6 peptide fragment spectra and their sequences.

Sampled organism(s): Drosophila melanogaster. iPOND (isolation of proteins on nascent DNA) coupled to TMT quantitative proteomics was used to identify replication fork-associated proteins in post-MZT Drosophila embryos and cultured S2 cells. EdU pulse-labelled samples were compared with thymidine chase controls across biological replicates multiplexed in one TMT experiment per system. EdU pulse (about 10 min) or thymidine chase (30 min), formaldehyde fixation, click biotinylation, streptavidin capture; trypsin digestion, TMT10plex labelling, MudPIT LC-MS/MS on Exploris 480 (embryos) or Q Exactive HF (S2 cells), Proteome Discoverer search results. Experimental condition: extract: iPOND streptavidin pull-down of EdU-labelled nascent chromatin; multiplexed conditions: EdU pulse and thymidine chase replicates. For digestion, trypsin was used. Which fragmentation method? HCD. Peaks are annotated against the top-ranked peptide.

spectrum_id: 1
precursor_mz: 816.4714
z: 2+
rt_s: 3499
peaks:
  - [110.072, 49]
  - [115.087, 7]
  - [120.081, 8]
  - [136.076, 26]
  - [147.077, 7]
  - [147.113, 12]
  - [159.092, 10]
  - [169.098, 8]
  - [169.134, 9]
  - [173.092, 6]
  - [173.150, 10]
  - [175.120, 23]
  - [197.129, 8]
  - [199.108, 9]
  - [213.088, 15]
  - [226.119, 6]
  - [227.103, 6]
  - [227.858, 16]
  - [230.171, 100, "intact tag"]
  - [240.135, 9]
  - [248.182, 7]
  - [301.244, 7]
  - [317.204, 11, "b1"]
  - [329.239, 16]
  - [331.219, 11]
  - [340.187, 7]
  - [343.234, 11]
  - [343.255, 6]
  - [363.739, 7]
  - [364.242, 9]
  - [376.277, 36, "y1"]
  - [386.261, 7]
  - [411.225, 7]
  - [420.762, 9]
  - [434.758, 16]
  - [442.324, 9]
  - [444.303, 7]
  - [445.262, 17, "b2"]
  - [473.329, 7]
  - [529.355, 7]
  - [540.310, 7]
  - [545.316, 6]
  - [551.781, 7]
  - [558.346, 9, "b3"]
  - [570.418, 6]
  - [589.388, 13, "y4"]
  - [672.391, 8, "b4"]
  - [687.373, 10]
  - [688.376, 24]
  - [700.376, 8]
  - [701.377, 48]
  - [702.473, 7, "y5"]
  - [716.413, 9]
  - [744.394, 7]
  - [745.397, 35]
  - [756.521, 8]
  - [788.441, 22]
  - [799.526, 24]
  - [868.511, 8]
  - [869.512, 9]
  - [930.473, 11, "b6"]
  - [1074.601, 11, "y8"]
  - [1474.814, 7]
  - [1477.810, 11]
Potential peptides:
#1 [TMT6plex]-SQINEEIGGVK[TMT6plex] 0.90
Formula: C65[13C]8H124N16[15N]2O23
Intensity explained: 26%
Order not shown by the fragments: G8-V10

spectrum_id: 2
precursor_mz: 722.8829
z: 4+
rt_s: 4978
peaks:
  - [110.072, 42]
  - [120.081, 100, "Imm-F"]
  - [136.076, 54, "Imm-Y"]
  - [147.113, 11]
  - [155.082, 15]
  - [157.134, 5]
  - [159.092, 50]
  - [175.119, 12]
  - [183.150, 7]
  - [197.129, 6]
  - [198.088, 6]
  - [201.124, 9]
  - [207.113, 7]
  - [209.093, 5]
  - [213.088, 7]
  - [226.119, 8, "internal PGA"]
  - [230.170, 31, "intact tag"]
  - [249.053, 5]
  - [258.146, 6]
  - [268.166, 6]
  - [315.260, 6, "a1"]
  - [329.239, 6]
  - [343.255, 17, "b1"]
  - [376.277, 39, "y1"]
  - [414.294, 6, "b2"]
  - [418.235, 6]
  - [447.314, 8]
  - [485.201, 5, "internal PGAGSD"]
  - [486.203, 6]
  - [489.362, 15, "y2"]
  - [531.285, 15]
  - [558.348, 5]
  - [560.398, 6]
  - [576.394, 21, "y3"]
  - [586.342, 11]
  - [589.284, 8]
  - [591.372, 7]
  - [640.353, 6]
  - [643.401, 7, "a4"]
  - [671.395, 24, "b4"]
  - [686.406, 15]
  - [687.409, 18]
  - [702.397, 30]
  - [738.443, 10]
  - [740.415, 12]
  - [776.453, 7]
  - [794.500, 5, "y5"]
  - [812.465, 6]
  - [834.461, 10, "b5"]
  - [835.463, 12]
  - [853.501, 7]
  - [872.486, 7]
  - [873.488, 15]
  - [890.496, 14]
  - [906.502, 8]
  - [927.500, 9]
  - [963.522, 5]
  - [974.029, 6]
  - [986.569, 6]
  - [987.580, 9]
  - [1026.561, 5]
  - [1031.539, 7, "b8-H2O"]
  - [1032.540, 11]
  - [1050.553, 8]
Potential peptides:
#1 [TMT6plex]-LAQEYAGSFALTEPGAGSDAFSLK[TMT6plex] 0.90
Formula: C125[13C]8H204N28[15N]2O41
Intensity explained: 41%
Order not shown by the fragments: Q3-E4, A6-D19, A20-F21

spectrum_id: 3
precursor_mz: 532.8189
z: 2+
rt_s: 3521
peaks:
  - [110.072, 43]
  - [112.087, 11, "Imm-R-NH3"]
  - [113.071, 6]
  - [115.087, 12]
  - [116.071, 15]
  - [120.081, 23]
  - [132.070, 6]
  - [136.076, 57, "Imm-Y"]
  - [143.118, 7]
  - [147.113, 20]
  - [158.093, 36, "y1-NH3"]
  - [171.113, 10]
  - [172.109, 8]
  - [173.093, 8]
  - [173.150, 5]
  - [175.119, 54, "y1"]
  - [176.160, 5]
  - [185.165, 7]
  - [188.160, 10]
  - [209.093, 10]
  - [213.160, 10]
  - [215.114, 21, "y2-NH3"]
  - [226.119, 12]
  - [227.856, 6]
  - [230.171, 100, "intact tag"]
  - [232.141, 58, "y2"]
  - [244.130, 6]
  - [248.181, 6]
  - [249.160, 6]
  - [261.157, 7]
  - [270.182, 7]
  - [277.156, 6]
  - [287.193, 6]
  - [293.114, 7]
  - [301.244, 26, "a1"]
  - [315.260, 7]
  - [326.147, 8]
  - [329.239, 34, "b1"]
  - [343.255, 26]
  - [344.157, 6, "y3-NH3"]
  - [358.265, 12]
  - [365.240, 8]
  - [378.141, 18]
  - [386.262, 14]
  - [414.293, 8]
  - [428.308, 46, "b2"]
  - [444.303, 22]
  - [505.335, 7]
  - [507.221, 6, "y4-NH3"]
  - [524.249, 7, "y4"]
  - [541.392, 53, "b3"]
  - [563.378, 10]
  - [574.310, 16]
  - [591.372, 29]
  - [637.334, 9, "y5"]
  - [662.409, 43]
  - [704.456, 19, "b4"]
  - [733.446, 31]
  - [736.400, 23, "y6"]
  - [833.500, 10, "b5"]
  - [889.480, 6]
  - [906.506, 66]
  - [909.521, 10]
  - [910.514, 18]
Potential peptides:
#1 [TMT6plex]-VVLYEGR 0.99
Formula: C46[13C]4H82N11[15N]O13
Intensity explained: 48%
Order not shown by the fragments: none

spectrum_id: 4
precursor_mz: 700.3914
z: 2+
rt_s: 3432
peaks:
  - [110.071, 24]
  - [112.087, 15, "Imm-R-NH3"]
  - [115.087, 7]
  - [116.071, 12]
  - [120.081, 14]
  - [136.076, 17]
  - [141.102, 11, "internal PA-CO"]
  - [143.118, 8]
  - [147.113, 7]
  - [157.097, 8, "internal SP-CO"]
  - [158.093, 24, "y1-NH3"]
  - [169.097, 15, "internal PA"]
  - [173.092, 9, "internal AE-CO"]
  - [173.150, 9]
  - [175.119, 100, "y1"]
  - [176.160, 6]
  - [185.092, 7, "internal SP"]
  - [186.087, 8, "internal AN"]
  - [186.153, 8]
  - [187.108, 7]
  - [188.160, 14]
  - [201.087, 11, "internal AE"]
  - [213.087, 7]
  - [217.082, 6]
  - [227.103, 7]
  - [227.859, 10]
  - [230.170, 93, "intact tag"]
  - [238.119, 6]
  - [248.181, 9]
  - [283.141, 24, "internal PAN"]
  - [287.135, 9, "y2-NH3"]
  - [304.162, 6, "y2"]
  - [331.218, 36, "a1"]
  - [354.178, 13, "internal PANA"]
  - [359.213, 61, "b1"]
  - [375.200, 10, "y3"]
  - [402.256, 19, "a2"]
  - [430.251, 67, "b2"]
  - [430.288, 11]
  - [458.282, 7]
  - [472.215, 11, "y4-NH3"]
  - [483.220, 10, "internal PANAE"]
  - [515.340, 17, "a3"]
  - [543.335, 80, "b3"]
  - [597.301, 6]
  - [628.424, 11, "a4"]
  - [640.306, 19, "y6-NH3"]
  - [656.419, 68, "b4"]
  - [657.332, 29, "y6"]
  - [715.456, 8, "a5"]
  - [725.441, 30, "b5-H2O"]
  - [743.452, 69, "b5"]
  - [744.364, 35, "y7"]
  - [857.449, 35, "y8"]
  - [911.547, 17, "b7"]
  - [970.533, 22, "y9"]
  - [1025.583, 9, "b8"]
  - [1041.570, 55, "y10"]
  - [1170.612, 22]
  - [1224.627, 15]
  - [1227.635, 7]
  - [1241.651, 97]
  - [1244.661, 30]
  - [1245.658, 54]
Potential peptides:
#1 [TMT6plex]-EALLSPANAER 0.99
Formula: C57[13C]4H103N16[15N]O20
Intensity explained: 71%
Order not shown by the fragments: P6-A7

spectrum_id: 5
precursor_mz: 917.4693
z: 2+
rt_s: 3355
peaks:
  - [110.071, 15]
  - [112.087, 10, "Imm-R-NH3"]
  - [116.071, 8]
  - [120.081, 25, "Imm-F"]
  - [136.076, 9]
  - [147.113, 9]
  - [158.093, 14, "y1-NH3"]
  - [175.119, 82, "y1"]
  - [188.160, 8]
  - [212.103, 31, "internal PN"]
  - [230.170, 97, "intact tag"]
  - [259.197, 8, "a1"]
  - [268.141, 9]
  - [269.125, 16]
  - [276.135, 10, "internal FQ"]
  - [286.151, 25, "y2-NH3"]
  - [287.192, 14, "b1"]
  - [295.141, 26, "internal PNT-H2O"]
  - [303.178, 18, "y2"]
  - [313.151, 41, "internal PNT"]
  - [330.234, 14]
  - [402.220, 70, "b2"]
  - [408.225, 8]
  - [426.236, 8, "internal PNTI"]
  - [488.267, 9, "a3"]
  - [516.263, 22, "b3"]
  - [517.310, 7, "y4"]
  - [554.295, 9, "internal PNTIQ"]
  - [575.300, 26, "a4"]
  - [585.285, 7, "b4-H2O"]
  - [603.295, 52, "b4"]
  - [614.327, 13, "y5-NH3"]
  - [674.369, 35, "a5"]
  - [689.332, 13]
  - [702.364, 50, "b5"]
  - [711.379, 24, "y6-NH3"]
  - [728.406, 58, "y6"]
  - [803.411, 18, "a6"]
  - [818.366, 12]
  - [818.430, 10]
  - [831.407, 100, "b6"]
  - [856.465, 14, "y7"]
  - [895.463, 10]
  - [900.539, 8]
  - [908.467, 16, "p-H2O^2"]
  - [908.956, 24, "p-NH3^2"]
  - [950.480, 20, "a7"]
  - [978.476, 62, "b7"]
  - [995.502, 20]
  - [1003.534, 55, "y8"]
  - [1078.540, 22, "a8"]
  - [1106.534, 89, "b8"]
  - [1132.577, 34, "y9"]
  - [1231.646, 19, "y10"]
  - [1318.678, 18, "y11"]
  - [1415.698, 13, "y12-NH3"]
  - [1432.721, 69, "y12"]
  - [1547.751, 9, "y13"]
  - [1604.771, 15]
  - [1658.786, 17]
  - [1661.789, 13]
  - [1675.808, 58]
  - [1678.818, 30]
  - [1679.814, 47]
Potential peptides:
#1 [TMT6plex]-GDNSVEFQPNTIQR 0.99
Formula: C75[13C]4H125N22[15N]O27
Intensity explained: 80%
Order not shown by the fragments: P9-N10, T11-I12

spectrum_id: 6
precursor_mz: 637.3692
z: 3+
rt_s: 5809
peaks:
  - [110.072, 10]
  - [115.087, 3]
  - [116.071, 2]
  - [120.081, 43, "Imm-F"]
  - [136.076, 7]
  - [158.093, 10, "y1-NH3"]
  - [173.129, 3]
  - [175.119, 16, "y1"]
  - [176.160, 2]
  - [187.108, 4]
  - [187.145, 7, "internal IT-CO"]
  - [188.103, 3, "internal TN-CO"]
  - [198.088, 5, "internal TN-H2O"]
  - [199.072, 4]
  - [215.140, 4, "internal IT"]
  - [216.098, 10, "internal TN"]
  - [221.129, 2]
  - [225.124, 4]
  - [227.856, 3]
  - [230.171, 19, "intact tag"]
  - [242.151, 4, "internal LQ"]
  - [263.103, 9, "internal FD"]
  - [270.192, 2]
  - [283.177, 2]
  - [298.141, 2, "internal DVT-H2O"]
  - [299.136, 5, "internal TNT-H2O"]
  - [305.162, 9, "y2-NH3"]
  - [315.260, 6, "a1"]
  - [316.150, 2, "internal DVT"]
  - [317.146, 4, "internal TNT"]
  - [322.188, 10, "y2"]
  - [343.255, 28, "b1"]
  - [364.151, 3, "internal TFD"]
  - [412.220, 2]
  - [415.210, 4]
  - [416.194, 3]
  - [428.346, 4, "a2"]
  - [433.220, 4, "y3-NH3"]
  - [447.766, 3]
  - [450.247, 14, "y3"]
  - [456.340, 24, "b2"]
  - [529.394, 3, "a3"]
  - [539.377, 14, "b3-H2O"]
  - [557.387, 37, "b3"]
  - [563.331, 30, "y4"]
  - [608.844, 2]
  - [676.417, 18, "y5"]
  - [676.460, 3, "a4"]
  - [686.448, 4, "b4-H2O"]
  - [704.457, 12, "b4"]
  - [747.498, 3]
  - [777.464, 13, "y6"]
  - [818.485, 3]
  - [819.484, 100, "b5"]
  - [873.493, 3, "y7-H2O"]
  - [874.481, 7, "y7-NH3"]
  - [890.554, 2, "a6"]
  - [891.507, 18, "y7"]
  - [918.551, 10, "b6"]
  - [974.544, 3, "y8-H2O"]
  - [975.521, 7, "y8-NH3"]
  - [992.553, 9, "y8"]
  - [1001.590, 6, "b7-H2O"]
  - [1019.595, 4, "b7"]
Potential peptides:
#1 [TMT6plex]-LITFDVTNTLLQFR 0.99
Formula: C86[13C]4H145N20[15N]O24
Intensity explained: 89%
Order not shown by the fragments: none